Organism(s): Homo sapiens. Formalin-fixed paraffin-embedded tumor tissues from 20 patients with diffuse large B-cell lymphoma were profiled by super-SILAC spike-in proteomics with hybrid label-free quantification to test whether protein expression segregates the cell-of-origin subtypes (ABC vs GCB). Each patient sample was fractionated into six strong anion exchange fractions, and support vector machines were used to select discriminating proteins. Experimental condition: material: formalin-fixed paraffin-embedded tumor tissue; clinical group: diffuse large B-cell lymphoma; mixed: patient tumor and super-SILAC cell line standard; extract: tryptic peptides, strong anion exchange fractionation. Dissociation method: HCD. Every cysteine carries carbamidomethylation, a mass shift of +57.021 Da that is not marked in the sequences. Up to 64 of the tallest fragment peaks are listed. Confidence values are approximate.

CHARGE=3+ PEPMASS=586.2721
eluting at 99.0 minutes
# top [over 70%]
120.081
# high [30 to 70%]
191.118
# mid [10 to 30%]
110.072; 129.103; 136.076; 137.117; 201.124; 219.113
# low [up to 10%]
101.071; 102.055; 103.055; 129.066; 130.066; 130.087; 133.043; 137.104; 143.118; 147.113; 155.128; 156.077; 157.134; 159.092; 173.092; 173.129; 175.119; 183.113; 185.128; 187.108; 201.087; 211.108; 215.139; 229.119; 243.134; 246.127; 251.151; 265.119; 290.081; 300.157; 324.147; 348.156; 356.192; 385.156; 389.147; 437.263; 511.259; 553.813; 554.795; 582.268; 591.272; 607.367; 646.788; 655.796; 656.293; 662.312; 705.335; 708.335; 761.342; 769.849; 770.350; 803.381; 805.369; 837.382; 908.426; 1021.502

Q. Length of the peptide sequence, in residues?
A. 15 residues long.

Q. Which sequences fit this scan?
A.
- FAEVECLAESHQHLS 99%

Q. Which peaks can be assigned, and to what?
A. 356.192: y3, 708.335: y6, 837.382: y7, 908.426: y8, 1021.502: y9, 511.259: y9 2+, 591.272: y10 2+, 655.796: y11 2+, 705.335: y12 2+, 805.369: y14 2+, 219.113: b2, 348.156: b3, 769.849: b13 2+, 201.124: y2-H2O, 582.268: y10-H2O 2+, 646.788: y11-H2O 2+, 761.342: y13-NH3 2+, 191.118: a2, 157.134: int. LA-CO, 173.092: int. AE-CO, 185.128: int. LA, 201.087: int. AE, 211.108: int. EV-H2O, 229.119: int. EV, 251.151: int. HL, 290.081: int. EC, 300.157: int. AEV, 389.147: int. VEC, 101.071: imm Q, 102.055: imm E, 110.072: imm H, 120.081: imm F, 133.043: imm C(cam), 656.293: y11 2+ iso1, 770.350: b13 2+ iso1

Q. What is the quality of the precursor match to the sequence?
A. The m/z calculates to 586.2702, so the error is +3.3 ppm.

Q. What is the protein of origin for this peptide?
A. Chromodomain-helicase-DNA-binding protein 4 (CHD4, Q14839), residues 1822 to 1836.